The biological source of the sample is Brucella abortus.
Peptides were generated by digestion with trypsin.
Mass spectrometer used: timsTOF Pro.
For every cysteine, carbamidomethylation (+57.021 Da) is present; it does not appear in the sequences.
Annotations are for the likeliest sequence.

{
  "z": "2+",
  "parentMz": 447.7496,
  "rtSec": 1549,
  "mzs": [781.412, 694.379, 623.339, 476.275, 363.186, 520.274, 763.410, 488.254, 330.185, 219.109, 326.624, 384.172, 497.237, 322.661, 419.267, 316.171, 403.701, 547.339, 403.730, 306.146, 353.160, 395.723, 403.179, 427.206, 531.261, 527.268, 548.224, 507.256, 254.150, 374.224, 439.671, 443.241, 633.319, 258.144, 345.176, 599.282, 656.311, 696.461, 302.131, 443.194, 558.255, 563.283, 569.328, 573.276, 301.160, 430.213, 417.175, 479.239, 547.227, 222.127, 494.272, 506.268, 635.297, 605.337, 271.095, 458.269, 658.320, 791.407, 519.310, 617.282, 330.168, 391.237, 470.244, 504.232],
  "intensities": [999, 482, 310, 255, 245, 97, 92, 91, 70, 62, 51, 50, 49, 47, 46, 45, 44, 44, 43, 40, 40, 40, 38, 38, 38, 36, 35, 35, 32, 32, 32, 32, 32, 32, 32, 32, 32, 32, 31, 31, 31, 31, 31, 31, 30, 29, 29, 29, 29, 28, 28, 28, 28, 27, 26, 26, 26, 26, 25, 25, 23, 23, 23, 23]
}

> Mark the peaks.
- y3 +SEK, 363.186
- y4 +L, 476.275
- y5 +F, 623.339
- y6 +A, 694.379
- y7 +S, 781.412
- y2-H2O, 258.144
- y3-H2O, 345.176
- y4-H2O, 458.269
- y5-H2O, 605.337
- y7-H2O, 763.410
- b3-H2O, 254.150
- int. SAF, 306.146
- int. LSE, 330.168

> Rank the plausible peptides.
ISAFLSEK
Conf.: 99%

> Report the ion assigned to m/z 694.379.
The peak at m/z 694.379 is the ion y6, which here means the last 6 residues (AFLSEK), charge 1+.